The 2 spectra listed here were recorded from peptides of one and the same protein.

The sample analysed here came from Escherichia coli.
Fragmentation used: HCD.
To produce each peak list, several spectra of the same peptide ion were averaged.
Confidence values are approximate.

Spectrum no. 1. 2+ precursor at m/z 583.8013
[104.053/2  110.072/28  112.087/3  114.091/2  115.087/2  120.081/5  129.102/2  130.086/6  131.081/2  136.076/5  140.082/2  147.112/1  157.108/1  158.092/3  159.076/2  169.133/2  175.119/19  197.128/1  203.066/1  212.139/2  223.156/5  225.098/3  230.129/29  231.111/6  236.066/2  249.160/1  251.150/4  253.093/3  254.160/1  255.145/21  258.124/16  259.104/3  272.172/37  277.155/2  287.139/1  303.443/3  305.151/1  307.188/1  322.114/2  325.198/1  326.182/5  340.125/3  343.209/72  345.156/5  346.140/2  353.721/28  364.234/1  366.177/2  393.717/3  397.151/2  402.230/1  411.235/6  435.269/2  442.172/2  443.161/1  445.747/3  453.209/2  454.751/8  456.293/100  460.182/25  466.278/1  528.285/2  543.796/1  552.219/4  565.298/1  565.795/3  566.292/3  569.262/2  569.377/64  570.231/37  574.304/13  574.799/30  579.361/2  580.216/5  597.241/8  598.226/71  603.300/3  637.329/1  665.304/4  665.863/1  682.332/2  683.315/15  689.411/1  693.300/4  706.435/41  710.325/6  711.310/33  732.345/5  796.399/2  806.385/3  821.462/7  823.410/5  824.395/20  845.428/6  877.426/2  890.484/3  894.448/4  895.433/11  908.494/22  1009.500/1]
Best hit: Q[-17.0265]FSDHIIAPR
Match confidence: firm, 99%
Interpreted peaks: y1 at 175.119, y2 at 272.172, y3 at 343.209, y4 at 456.293, y5 at 569.377, y6 at 706.435, y6++ at 353.721, y7 at 821.462, y7++ at 411.235, y8 at 908.494, y8++ at 454.751, y9++ at 528.285, b3 at 346.140, b5 at 598.226, b6 at 711.310, b7 at 824.395, b8 at 895.433, y1-H2O at 157.108, y1-NH3 at 158.092, y2-H2O at 254.160, y2-NH3 at 255.145, y3-H2O at 325.198, y3-NH3 at 326.182, y6-NH3 at 689.411, y7-H2O++ at 402.230, y8-H2O at 890.484, y8-H2O++ at 445.747, b5-H2O at 580.216, b6-H2O at 693.300, b7-H2O at 806.385, b8-H2O at 877.426, a2 at 231.111, a5 at 570.231, a6 at 683.315, a7 at 796.399, precursor-H2O++ at 574.799, internal SD at 203.066, internal HI-CO at 223.156, internal DH-CO at 225.098, internal HI at 251.150, internal DH at 253.093, internal SDH-H2O at 322.114, internal SDH at 340.125, internal HII at 364.234, internal DHI at 366.177, internal HIIA at 435.269, internal SDHI at 453.209, H immonium at 110.072, R-NH3 immonium at 112.087, F immonium at 120.081

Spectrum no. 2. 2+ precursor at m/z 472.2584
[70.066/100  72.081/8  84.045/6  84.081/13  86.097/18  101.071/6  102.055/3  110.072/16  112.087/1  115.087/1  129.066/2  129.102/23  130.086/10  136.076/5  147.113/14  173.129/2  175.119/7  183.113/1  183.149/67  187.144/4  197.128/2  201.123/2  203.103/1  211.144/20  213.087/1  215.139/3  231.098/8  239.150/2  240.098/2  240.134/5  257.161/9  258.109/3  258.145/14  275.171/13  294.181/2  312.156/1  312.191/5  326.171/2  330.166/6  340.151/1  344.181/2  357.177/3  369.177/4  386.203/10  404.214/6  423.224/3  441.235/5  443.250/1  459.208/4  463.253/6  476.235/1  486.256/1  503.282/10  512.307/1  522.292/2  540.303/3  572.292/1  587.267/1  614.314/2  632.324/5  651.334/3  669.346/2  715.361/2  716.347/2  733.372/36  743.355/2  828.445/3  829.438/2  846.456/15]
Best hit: PLTEVEQK
Match confidence: firm, 99%
Interpreted peaks: y1 at 147.113, y2 at 275.171, y3 at 404.214, y4 at 503.282, y5 at 632.324, y6 at 733.372, y7 at 846.456, b2 at 211.144, b3 at 312.191, b4 at 441.235, b5 at 540.303, b6 at 669.346, y1-H2O at 129.102, y1-NH3 at 130.086, y2-H2O at 257.161, y2-NH3 at 258.145, y3-H2O at 386.203, y4-NH3 at 486.256, y5-H2O at 614.314, y6-H2O at 715.361, y6-NH3 at 716.347, y7-H2O at 828.445, y7-NH3 at 829.438, b3-H2O at 294.181, b4-H2O at 423.224, b5-H2O at 522.292, b6-H2O at 651.334, a2 at 183.149, a5 at 512.307, precursor-H2O++ at 463.253, internal LT-CO at 187.144, internal LT-H2O at 197.128, internal TE-CO at 203.103, internal TE-H2O at 213.087, internal LT at 215.139, internal TE at 231.098, internal EQ-H2O at 240.098, internal EQ at 258.109, internal TEV-H2O at 312.156, internal LTE-H2O at 326.171, internal TEV at 330.166, internal LTE at 344.181, internal VEQ at 357.177, internal LTEV at 443.250, internal TEVE at 459.208, P immonium at 70.066, V immonium at 72.081, E-H2O immonium at 84.045, K-NH3 immonium at 84.081, L/I immonium at 86.097, Q immonium at 101.071, E immonium at 102.055

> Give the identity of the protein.
Metal-binding protein ZinT (zinT, P76344).

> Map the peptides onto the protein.
PLTEVEQK (32-39), QFSDHIIAPR (163-172).

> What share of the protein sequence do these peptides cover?
18 of 216 residues (8%).